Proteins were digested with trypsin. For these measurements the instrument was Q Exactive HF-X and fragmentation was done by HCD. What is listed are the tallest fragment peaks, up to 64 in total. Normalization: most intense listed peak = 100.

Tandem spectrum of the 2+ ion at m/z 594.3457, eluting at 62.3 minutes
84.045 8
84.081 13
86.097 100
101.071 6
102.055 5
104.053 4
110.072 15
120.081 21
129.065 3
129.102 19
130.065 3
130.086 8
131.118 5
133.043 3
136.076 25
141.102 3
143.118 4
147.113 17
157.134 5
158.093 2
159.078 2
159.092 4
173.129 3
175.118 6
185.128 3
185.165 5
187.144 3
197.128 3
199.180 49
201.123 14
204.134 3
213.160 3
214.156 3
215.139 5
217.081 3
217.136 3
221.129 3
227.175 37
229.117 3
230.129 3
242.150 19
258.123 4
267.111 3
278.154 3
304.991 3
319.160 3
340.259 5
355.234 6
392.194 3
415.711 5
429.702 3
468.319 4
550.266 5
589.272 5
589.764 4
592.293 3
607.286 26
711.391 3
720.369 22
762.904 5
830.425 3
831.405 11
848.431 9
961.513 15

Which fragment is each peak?
147.113 (y1 +K) | 278.154 (y2 +M) | 392.194 (y3 +N) | 550.266 (y5 +GT) | 607.286 (y6 +G) | 720.369 (y7 +I) | 848.431 (y8 +Q) | 961.513 (y9 +I) | 227.175 (b2 +II) | 340.259 (b3 +I) | 468.319 (b4 +Q) | 129.102 (y1-H2O) | 130.086 (y1-NH3) | 589.272 (y6-H2O) | 830.425 (y8-H2O) | 831.405 (y8-NH3) | 415.711 (y8-H2O(2+)) | 199.180 (a2) | 159.078 (internal-GT) | 214.156 (internal-IQ-CO) | 242.150 (internal-IQ) | 355.234 (internal-IIQ) | 84.045 (imm Q-NH3) | 84.081 (imm K-NH3) | 86.097 (imm L/I) | 101.071 (imm Q) | 104.053 (imm M)

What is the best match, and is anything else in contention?
IIIQIGGTNMK (confidence 99%)

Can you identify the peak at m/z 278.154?
m/z 278.154 is y2: the last 2 residues (MK), charge 1+.

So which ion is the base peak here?
m/z 86.097 is identified as imm L/I, representing the immonium ion of leucine or isoleucine.